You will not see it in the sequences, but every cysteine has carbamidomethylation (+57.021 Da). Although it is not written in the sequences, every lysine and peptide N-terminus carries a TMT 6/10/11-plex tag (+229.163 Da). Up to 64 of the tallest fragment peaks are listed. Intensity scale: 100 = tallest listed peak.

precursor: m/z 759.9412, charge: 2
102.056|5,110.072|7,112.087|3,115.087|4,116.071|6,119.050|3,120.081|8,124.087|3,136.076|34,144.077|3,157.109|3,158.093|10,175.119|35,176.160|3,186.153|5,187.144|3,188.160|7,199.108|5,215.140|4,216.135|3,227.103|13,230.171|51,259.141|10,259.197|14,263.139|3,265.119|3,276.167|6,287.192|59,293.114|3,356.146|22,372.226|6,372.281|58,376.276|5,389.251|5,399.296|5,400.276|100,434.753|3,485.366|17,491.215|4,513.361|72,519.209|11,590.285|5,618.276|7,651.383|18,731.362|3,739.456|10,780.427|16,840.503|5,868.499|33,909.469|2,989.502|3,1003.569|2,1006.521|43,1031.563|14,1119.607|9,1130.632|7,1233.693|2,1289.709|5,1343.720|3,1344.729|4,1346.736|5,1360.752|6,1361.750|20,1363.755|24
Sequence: GIIPEEYVLTR
Posterior probability: 0.99
Next best: none
Theoretical neutral mass: 1517.8656 Da
Precursor mass error: +1.5 ppm
Share of listed intensity explained: 84%
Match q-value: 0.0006
Protein: ATP-sensitive inward rectifier potassium channel 11 (Kcnj11, Q61743)
Position in protein: 6-16
Species: Mus musculus
Precursor neutral mass: 1517.868 Da
Residues whose order the peaks leave open: none
Matched peaks: 102.06 (imm. E), 112.09 (imm. R-NH3), 136.08 (imm. Y), 157.11 (y1-H2O), 158.09 (y1-NH3), 175.12 (y1), 187.14 (int. LT-CO), 199.11 (int. PE-CO), 215.14 (int. LT), 227.10 (int. PE), 230.17 (intact tag), 259.14 (y2-NH3), 259.20 (a1), 263.14 (int. YV), 265.12 (int. EY-CO), 276.17 (y2), 287.19 (b1), 293.11 (int. EY), 356.15 (int. PEE), 372.23 (y3-NH3), 372.28 (a2), 389.25 (y3), 400.28 (b2), 485.37 (a3), 513.36 (b3), 519.21 (int. PEEY), 618.28 (int. PEEYV), 651.38 (y5), 731.36 (int. PEEYVL), 739.46 (b5), 780.43 (y6), 840.50 (a6), 868.50 (b6), 909.47 (y7), 989.50 (y8-NH3), 1003.57 (a7), 1006.52 (y8), 1031.56 (b7), 1119.61 (y9), 1130.63 (b8)

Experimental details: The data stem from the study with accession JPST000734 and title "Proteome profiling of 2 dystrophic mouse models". The sample material stems from Mus musculus. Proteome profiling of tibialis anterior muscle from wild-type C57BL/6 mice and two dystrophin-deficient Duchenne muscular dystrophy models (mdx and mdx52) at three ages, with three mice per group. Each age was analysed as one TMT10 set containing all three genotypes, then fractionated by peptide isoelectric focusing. Cleavage enzyme: trypsin. These are HCD spectra acquired on Q Exactive.